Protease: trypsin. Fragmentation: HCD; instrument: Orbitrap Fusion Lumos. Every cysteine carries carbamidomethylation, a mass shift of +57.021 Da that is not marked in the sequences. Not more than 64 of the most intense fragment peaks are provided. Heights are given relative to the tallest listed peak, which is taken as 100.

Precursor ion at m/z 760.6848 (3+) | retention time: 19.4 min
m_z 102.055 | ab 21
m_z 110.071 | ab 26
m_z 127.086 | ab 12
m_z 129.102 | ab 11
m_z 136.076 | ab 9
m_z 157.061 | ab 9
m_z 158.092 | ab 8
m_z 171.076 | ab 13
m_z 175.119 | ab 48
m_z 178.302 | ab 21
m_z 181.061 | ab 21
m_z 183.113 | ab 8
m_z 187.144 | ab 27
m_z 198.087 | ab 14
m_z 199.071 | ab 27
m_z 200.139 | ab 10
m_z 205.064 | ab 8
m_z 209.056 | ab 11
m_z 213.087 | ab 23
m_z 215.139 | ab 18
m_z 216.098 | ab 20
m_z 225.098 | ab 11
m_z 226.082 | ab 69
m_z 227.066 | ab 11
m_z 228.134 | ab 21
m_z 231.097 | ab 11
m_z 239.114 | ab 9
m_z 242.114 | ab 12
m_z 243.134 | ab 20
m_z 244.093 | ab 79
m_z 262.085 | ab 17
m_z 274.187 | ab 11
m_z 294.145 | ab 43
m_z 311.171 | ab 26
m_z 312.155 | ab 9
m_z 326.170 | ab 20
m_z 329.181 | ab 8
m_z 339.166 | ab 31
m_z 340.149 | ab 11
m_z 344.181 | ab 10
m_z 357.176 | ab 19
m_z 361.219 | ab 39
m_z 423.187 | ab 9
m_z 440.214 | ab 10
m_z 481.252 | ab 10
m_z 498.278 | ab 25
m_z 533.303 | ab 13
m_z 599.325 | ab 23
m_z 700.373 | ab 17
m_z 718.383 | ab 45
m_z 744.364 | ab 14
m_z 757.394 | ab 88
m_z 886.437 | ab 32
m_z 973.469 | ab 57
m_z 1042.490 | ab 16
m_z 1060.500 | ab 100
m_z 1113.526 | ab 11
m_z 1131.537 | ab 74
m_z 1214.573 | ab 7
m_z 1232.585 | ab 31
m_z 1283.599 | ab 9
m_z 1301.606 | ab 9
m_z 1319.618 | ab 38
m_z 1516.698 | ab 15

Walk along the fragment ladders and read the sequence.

Precursor at m/z 760.6848 and 3+, hence neutral mass 2279.033 Da.

In the y series, reading runs from the C-terminus and begins at water plus a proton (19.018):
y1 175.119: +156.101 = R
y2 274.187: +99.068 = V
y3 361.219: +87.032 = S
y4 498.278: +137.059 = H
y5 599.325: +101.047 = T
y6 700.373: +101.048 = T
y7 757.394: +57.021 = G
y8 886.437: +129.043 = E
y9 973.469: +87.032 = S
y10 1060.500: +87.031 = S
y11 1131.537: +71.037 = A
y12 1232.585: +101.048 = T
y13 1319.618: +87.033 = S
The gap from the last y ion to the whole peptide (MH+) is 960.42, which corresponds to a gap that this step does not resolve

Starting from a proton (1.007), the b series reads from the N-terminus:
b2 244.093: +243.086 = maybe D + Q, or E + N, or G + W; order not shown
b3 357.176: +113.083 = L/I

From b 357.176, y 1319.618 and the neutral mass: 604.25 = a gap that this step does not resolve

What the steps support is <243.086>L<604.25>STASSEGTTHSVR; they leave the rest open. Each L may be isoleucine.

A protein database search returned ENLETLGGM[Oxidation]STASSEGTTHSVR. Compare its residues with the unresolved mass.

- EN: calculated 243.086, observed 243.086
- ETLGGM[Oxidation]: calculated 604.253, observed 604.25
Its calculated mass is 2279.034 Da, and the precursor gives 2279.033.

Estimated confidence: 99%
Ion assignments:
102.055,a1
110.071,imm. H
158.092,y1-NH3
175.119,y1
187.144,int. TL-CO
200.139,int. NL-CO
205.064,int. GM[Oxidation]
213.087,int. ET-H2O
215.139,int. TL
216.098,a2
225.098,int. HS
226.082,b2-H2O
227.066,b2-NH3
228.134,int. NL
231.097,int. ET
239.114,int. TH
243.134,int. LE
244.093,b2
262.085,int. GGM[Oxidation]
274.187,y2
326.170,int. LET-H2O
329.181,a3
339.166,b3-H2O
340.149,b3-NH3
344.181,int. LET
357.176,b3
361.219,y3
481.252,y4-NH3
498.278,y4
599.325,y5
700.373,y6
757.394,y7
886.437,y8
973.469,y9
1042.490,y10-H2O
1060.500,y10
1113.526,y11-H2O
1131.537,y11
1214.573,y12-H2O
1232.585,y12
1301.606,y13-H2O
1319.618,y13
1516.698,y16-CH4SO